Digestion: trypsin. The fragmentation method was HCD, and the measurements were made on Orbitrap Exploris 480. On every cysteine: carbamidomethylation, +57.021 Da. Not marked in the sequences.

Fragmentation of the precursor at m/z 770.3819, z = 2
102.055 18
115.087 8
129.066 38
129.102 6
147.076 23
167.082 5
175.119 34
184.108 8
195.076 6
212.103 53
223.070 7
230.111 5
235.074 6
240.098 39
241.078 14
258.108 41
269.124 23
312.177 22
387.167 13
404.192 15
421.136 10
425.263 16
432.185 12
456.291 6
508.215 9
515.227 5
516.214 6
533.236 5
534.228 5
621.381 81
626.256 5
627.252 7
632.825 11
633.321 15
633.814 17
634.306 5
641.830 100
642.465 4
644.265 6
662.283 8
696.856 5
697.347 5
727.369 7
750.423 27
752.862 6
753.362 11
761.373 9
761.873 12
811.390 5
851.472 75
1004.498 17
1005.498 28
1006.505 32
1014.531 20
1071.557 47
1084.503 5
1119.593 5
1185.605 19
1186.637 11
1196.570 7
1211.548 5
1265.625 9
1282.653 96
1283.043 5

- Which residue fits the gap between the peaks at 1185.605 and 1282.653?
  It works out to 97.048, which fits proline (P) (residue mass 97.053).

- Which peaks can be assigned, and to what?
    102.055 a1
  175.119 y1
  184.108 internal PN-CO
  212.103 internal PN
  230.111 a2
  240.098 b2-H2O
  258.108 b2
  269.124 internal PNG
  312.177 y2
  425.263 y3
  432.185 internal PNGY
  508.215 b5-H2O
  533.236 internal PNGYT
  621.381 y5
  632.825 y11-H2O^2
  633.321 y11-NH3^2
  641.830 y11^2
  696.856 y12-H2O^2
  697.347 y12-NH3^2
  750.423 y6
  761.373 precursor-H2O^2
  761.873 precursor-NH3^2
  851.472 y7
  1014.531 y8
  1071.557 y9
  1185.605 y10
  1211.548 b11-NH3
  1265.625 y11-NH3
  1282.653 y11

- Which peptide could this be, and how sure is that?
  EQPNGYTEPVLHR
Certainty: confident